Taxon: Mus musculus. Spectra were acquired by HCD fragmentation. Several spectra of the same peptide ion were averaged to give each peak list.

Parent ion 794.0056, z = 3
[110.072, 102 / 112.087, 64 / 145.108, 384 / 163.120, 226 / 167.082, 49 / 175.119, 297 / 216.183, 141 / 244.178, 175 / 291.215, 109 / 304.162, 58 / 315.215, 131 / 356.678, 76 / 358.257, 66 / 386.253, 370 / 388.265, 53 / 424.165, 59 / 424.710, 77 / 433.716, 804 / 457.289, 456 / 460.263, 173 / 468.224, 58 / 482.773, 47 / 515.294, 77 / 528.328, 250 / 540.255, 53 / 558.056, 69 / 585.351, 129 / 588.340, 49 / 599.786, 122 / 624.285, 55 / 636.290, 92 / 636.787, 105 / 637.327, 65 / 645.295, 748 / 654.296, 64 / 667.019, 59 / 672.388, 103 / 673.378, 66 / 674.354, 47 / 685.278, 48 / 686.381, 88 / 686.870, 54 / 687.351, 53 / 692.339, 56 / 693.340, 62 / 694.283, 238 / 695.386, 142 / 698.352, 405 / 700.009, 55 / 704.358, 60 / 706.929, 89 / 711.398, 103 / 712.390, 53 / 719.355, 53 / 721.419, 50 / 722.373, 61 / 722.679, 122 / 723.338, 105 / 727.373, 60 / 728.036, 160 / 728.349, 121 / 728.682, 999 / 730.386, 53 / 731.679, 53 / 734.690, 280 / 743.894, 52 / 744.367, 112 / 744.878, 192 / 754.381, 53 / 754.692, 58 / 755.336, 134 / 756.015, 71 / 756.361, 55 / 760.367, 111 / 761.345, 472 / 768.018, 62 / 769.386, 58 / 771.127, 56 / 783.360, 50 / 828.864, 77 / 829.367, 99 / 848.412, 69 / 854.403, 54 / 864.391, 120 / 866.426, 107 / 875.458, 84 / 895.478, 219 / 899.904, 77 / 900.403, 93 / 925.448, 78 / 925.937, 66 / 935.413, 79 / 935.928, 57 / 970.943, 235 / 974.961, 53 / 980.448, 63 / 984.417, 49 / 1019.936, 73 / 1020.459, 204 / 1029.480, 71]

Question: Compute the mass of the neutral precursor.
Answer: First m/z − 1.00728, then × 3: 2378.995 Da.

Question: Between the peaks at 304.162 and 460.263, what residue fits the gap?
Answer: A difference of 156.101 is observed; it matches arginine (R), residue mass 156.101.

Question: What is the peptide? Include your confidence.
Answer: (itraq4)-VAAAAGSGPS(ph)PPC(cam)S(ph)PGHDRER
Assignment confidence: strong

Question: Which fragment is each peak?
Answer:
- 110.072: immonium H
- 112.087: immonium R-NH3
- 145.108: intact tag
- 175.119: y(1)
- 216.183: a(1)
- 244.178: b(1)
- 304.162: y(2)
- 315.215: b(2)
- 356.678: y(5)++
- 358.257: a(3)
- 386.253: b(3)
- 424.710: y(7)-H2O++
- 433.716: y(7)++
- 457.289: b(4)
- 460.263: y(3)
- 468.224: y(8)-H3PO4++
- 528.328: b(5)
- 585.351: b(6)
- 645.295: y(11)-H3PO4++
- 685.278: y(11)-H2O++
- 694.283: y(11)++
- 711.398: b(8)-H2O
- 712.390: b(8)-H2O isotope
- 761.345: precursor-H3PO4+++
- 848.412: y(7)-H2O
- 866.426: y(7)
- 895.478: b(10)-H3PO4
- 984.417: y(19)-H3PO4++
- 1019.936: y(20)-H3PO4++

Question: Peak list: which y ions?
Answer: y1, y2, y3, y5, y7 and y11.

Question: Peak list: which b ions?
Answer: b1, b2, b3, b4, b5 and b6.

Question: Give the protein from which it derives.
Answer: Phosphatidylinositol 4-kinase type 2-alpha (Pi4k2a, Q2TBE6), residues 38 to 58.